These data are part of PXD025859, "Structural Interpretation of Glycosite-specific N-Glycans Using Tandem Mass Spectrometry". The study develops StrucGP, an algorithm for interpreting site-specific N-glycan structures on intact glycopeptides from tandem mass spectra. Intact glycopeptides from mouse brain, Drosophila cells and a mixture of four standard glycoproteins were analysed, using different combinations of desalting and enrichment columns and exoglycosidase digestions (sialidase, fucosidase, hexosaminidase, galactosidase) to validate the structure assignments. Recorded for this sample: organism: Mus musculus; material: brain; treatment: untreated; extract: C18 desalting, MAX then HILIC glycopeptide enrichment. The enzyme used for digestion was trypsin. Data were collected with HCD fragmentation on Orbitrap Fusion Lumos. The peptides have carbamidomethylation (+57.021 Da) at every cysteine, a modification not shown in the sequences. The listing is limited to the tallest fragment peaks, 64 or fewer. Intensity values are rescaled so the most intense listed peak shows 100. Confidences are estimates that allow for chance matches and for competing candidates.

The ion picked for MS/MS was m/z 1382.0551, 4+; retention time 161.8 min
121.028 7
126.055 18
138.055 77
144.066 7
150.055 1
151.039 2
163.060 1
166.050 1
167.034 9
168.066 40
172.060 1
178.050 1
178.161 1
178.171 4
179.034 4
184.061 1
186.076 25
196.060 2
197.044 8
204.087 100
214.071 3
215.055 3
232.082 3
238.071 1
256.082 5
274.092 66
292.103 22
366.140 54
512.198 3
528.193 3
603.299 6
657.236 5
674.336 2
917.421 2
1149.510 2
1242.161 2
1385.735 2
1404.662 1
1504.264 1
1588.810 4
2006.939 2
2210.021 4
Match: AVISMLNETMNEAPEETK plus an N-glycan near 3518 Da; its composition is open - good
Interpreted peaks: 603.30 [y5] | 674.34 [y6] | 917.42 [y8] | 1149.51 [y10] | 1404.66 [b13] | 138.06 [ox HexNAc fragment] | 144.07 [ox HexNAc fragment] | 168.07 [ox HexNAc-2H2O] | 186.08 [ox HexNAc-H2O] | 204.09 [ox HexNAc] | 274.09 [ox NeuAc-H2O] | 292.10 [ox NeuAc] | 366.14 [ox HexHexNAc] | 512.20 [ox HexHexNAcFuc] | 528.19 [ox Hex2HexNAc] | 657.24 [ox HexHexNAcNeuAc] | 2006.94 [Y0] | 2210.02 [Y1]